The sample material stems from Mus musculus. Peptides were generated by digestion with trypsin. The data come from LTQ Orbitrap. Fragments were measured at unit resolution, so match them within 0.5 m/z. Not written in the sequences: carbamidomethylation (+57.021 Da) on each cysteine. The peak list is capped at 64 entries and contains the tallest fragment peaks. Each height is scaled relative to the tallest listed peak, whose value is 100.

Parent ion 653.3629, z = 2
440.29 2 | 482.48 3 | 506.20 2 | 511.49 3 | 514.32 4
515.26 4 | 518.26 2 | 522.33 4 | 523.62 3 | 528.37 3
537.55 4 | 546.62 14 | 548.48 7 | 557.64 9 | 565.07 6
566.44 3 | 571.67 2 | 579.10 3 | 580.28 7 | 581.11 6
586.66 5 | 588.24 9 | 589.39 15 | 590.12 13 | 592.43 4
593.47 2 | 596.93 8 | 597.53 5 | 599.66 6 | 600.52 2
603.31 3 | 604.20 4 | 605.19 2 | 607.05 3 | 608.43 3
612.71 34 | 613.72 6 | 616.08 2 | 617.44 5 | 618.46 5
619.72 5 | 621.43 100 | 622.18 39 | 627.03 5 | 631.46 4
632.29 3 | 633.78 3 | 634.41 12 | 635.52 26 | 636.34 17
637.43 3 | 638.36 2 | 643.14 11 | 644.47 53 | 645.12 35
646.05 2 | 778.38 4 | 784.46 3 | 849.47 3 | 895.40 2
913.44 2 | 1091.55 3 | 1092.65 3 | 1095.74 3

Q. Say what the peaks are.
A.
  644.47 parent-18^2+
  546.62 y10^2+
  522.33 y4
  778.38 y6
  1091.55 y10
  528.37 b6
  849.47 y7
  784.46 b8
  440.29 b5-17
  913.44 b9
  895.40 b9-18

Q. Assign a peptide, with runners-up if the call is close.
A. ITGANAKKEM[Oxidation]VK (0.99)

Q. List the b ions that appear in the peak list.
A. b6, b8 and b9.